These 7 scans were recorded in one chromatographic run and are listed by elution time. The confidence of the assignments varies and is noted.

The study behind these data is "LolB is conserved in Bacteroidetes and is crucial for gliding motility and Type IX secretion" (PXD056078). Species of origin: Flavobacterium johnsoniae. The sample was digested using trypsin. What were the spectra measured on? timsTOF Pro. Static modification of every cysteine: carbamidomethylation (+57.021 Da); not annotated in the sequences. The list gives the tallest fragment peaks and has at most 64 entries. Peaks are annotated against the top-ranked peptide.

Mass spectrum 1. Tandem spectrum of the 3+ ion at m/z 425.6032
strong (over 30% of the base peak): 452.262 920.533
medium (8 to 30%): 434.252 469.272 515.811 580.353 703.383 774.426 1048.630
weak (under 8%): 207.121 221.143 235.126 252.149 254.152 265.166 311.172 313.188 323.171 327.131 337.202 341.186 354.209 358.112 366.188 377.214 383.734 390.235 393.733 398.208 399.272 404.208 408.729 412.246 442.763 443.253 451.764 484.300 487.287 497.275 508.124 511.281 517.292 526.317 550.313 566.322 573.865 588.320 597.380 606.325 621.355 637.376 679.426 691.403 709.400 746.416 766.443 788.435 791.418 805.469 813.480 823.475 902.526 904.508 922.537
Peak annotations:
- y4, 452.26
- y5, 580.35
- y6, 679.43
- y7, 766.44
- y7²⁺, 383.73
- y8, 823.48
- y8²⁺, 412.25
- y9, 920.53
- y10, 1048.63
- y4-H2O, 434.25
- y8-H2O, 805.47
- y9-H2O, 902.53
- y9-H2O²⁺, 451.76
- y10-H2O²⁺, 515.81
Peptide: IIKPGSVKPHAK, 99%
Calculated monoisotopic mass: 1273.7870 Da
Order taken from the database: P9-K12

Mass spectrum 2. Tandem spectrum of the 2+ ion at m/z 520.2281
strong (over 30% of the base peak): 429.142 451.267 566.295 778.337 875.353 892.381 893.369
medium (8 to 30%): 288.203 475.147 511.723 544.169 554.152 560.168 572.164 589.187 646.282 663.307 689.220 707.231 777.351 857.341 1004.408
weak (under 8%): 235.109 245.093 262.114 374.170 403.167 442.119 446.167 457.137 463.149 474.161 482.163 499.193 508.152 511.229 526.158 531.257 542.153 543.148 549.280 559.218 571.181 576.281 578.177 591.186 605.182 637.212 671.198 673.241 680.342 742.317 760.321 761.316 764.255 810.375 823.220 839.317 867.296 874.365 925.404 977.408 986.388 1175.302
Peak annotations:
- y2, 288.20
- y3, 451.27
- y4, 566.30
- y5, 680.34
- y7, 892.38
- b2, 245.09
- b4, 474.16
- b5, 589.19
- y5-NH3, 663.31
- y6-H2O, 777.35
- y6-NH3, 778.34
- y7-H2O, 874.37
- y7-NH3, 875.35
- b4-NH3, 457.14
- b5-H2O, 571.18
- b5-NH3, 572.16
- a4, 446.17
- precursor-H2O²⁺, 511.23
- internal D(-h2o)DND, 442.12
Peptide: FD(-h2o)DNDYLR, 55%; FDD(-h2o)NDYLR, 35%
Same sequence; the site is what is uncertain.

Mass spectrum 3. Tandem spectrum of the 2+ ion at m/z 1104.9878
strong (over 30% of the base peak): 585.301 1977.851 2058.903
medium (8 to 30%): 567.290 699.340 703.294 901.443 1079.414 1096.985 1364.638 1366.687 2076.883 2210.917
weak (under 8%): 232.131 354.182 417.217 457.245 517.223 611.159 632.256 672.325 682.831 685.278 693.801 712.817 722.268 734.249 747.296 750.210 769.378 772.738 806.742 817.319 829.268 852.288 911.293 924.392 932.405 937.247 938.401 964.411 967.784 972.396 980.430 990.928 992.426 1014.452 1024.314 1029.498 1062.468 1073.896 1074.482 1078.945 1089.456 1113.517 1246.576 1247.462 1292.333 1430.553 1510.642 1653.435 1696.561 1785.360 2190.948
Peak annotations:
- y2, 232.13
- y4, 417.22
- y6, 585.30
- y7, 699.34
- y9, 901.44
- y10, 1029.50
- b5, 517.22
- b6, 632.26
- b7, 703.29
- b8, 817.32
- b9, 964.41
- b10, 1079.41
- b14, 1510.64
- b19, 1977.85
- b20, 2076.88
- y11-NH3, 1113.52
- b7-H2O, 685.28
- b20-H2O, 2058.90
Peptide: TAESQDANFDTQTTNPANAVN, 99%
Calculated monoisotopic mass: 2207.9567 Da
Order taken from the database: T1-Q5, P16-A17, N18-A19

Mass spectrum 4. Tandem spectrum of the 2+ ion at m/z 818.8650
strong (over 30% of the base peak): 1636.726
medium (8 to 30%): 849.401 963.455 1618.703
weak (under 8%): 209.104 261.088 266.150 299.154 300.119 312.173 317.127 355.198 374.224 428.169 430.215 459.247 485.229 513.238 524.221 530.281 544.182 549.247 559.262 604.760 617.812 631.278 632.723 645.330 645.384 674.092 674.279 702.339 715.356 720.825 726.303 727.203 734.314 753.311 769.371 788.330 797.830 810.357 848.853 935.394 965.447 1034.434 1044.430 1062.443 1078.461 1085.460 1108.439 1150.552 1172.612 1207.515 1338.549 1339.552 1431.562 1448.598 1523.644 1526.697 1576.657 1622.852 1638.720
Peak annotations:
- y3, 459.25
- y4, 530.28
- y6, 702.34
- y7, 849.40
- y8, 963.46
- y9, 1078.46
- y10, 1207.52
- y11, 1338.55
- y13, 1523.64
- b4, 430.22
- b5, 559.26
- b6, 674.28
- b7, 788.33
- b8, 935.39
- y12-H2O, 1448.60
- y13-H2O²⁺, 753.31
- precursor-NH3²⁺, 810.36
- precursor, 1636.73
- internal GQM, 317.13
Peptide: IGQMEN(deam)NFGDAHFR, 98%
Calculated monoisotopic mass: 1635.7100 Da
Order taken from the database: G2-Q3, G9-D10, H12-R14

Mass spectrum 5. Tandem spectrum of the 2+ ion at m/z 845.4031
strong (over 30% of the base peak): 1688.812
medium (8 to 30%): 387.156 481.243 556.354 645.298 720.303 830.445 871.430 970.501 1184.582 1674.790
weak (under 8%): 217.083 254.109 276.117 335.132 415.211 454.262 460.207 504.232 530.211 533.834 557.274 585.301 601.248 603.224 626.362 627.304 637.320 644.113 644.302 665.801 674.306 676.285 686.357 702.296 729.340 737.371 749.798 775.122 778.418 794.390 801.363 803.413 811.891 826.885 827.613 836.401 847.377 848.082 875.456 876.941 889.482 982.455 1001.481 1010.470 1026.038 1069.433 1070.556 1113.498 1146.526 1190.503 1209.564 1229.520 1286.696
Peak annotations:
- y4, 481.24
- y5, 644.30
- y7, 871.43
- y8, 970.50
- y10, 1184.58
- y13²⁺, 737.37
- b2, 217.08
- b7, 720.30
- b11, 1209.56
- b4-H2O, 387.16
- b6-H2O, 603.22
- b7-H2O, 702.30
- b8-H2O, 801.36
- a3, 276.12
- precursor-H2O²⁺, 836.40
Peptide: SESTTN(deam)VVNIYGNYK, 60%

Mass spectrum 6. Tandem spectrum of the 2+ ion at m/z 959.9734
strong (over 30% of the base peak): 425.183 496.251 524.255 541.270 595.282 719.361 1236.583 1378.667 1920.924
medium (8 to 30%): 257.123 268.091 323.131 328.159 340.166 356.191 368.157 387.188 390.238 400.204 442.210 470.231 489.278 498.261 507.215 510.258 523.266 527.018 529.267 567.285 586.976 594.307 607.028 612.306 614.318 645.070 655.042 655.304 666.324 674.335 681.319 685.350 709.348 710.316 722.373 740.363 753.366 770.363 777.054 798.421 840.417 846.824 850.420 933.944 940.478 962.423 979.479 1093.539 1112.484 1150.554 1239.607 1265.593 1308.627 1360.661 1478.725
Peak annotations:
- y4, 489.28
- y6, 719.36
- y11, 1236.58
- y13, 1378.67
- b3, 257.12
- b4, 328.16
- b6, 442.21
- b7, 541.27
- b8, 612.31
- b10, 770.36
- b12, 940.48
- y8-NH3, 962.42
- y13-H2O, 1360.66
- y13-NH3²⁺, 681.32
- b5-NH3, 368.16
- b6-NH3, 425.18
- b7-H2O, 523.27
- b8-NH3, 595.28
- b9-NH3, 666.32
- internal SGLE, 387.19
Peptide: AANAGGVAASGLEMTQ(deam)NSIR, 95%
Calculated monoisotopic mass: 1917.9214 Da
Order taken from the database: A1-N3, G11-L12, E13-M14, T15-Q16, N17-R20

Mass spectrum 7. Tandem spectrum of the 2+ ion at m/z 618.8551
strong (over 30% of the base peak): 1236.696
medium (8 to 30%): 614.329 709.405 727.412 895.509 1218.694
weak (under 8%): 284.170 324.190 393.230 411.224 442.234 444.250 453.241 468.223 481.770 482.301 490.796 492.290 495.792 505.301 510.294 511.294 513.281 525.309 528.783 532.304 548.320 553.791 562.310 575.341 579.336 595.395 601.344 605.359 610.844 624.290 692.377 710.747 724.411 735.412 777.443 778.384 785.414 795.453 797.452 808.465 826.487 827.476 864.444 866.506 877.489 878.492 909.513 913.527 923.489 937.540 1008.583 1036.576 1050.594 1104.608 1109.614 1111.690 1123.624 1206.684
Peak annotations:
- y2, 284.17
- y4, 442.23
- y5, 513.28
- y6, 614.33
- y7, 727.41
- y8, 826.49
- y9, 895.51
- y10, 1008.58
- b4, 411.22
- b5, 510.29
- b7, 724.41
- b8, 795.45
- b9, 866.51
- y7-H2O, 709.41
- y8-H2O, 808.47
- y9-H2O, 877.49
- y10-H2O²⁺, 495.79
- b3-H2O, 324.19
- b5-H2O, 492.29
- b6-H2O, 605.36
- b8-H2O, 777.44
- a5, 482.30
- precursor, 1236.70
Peptide: DLLS(-h2o)VLTAASHK, 85%
Calculated monoisotopic mass: 1235.6874 Da
Order taken from the database: D1-L2, H11-K12